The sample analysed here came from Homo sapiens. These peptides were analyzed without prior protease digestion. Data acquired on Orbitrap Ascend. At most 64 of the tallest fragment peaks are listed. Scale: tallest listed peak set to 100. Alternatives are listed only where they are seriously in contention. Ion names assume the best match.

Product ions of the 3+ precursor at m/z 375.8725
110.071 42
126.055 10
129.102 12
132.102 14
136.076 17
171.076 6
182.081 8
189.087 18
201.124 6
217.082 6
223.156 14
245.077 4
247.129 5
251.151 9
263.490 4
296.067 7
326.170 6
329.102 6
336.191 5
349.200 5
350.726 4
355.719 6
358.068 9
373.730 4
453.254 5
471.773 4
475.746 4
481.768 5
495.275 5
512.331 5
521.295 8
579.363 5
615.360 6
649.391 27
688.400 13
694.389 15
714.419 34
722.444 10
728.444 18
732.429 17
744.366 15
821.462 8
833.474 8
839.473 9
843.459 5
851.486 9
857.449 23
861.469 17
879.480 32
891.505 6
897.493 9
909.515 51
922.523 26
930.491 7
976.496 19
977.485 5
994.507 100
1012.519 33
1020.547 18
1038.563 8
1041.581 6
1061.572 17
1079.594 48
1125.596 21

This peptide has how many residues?
9 residues long.

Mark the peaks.
110.071 → immonium H
132.102 → y1
223.156 → a2
247.129 → y2
251.151 → b2
512.331 → int(LRNK)
521.295 → b4
649.391 → b5
732.429 → b6-H2O
851.486 → a7
857.449 → y7-H2O
861.469 → b7-H2O
879.480 → b7
976.496 → b8-H2O
977.485 → b8-NH3
994.507 → b8
1125.596 → parent

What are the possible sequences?
1. HLRNKTEDL	0.99
Probably co-isolated: SESKDRKLY (3+, m/z 375.87): y1 182.081, b2 217.082, y4 579.363, y5 694.389, y7 909.515, y8 1038.563